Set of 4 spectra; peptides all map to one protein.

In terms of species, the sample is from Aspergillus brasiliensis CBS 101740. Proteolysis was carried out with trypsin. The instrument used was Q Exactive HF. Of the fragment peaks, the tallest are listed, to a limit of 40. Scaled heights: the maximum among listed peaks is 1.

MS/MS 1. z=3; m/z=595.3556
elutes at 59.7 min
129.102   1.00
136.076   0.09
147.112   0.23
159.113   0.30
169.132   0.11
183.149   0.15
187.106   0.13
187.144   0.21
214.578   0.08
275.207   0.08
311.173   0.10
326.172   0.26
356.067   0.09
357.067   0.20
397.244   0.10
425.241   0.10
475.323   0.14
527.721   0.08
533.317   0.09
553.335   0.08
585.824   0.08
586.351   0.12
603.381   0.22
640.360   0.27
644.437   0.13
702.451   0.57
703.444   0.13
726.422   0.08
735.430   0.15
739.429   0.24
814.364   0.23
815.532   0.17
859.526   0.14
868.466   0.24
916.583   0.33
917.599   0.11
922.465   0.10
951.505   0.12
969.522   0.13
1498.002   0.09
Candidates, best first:
1. SVKPLDVETIVQSLKK - high, 99%
Marked peaks:
129.10,y1-H2O
147.11,y1
159.11,a2
187.11,b2
275.21,y2
326.17,int. PLD
425.24,int. PLDV
475.32,y4
533.32,y14(3+)
586.35,y5-NH3
603.38,y5
640.36,b6
702.45,y6
726.42,y13-H2O(2+)
735.43,y13(2+)
739.43,b7
815.53,y7
868.47,b8
916.58,y8
951.51,b9-H2O
969.52,b9

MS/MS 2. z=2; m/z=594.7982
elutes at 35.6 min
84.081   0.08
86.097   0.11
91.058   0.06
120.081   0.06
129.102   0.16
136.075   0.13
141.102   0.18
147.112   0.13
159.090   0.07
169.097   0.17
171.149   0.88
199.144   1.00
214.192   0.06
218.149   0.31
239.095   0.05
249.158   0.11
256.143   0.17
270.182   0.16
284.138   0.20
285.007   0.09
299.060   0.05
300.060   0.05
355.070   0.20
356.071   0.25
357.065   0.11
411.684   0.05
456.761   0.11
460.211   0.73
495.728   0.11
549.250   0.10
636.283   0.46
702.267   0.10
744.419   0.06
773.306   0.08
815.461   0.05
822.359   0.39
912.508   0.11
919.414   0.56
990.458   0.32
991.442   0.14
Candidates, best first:
1. VVAPWSSEDAK - high, 99%
Marked peaks:
84.08,imm. K-NH3
129.10,y1-H2O
141.10,int. AP-CO
147.11,y1
159.09,imm. W
169.10,int. AP
171.15,a2
199.14,b2
218.15,y2
256.14,int. PW-CO
270.18,b3
284.14,int. PW
411.68,y7(2+)
460.21,y8(2+)
495.73,y9(2+)
549.25,y5
636.28,y6
702.27,int. PWSSED
822.36,y7
919.41,y8
990.46,y9

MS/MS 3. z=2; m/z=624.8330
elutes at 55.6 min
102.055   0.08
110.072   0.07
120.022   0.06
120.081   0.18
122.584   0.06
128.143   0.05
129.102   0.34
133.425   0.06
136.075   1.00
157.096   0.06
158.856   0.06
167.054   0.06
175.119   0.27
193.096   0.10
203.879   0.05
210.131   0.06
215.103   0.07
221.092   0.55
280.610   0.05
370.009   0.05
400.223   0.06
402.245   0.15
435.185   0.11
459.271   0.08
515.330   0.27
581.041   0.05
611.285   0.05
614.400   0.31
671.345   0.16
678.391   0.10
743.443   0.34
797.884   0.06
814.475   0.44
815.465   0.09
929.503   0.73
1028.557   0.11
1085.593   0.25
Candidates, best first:
1. YGVDAEVINLR - high, 99%
Marked peaks:
102.06,imm. E
129.10,int. GV-CO
136.08,imm. Y
157.10,int. GV
175.12,y1
193.10,a2
215.10,int. VD
221.09,b2
402.25,y3
435.19,b4
515.33,y4
614.40,y5
743.44,y6
814.48,y7
929.50,y8
1085.59,y10

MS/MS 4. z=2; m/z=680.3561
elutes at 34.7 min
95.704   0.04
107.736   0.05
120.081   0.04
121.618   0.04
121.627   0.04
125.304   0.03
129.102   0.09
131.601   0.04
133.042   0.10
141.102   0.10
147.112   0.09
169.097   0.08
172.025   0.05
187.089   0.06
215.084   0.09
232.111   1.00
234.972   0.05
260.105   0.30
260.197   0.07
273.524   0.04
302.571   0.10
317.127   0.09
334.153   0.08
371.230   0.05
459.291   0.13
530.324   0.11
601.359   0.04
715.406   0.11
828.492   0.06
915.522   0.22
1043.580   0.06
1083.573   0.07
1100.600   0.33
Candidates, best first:
1. C[+57.0215]VGQSLNAAAQLK - high, 99%
Marked peaks:
129.10,y1-H2O
133.04,a1
147.11,y1
232.11,a2
260.11,b2
260.20,y2
317.13,b3
371.23,y3-NH3
459.29,y4
530.32,y5
601.36,y6
715.41,y7
828.49,y8
915.52,y9
1043.58,y10
1083.57,y11-NH3
1100.60,y11

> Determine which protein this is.
Pyruvate dehydrogenase E1 component subunit beta (ASPBRDRAFT_119327, A0A1L9UUK3).

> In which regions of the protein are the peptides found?
VVAPWSSEDAK (192-202), CVGQSLNAAAQLK (263-275), YGVDAEVINLR (278-288), SVKPLDVETIVQSLKK (289-304).

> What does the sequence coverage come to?
Covered: 51 of 377 residues = 14%.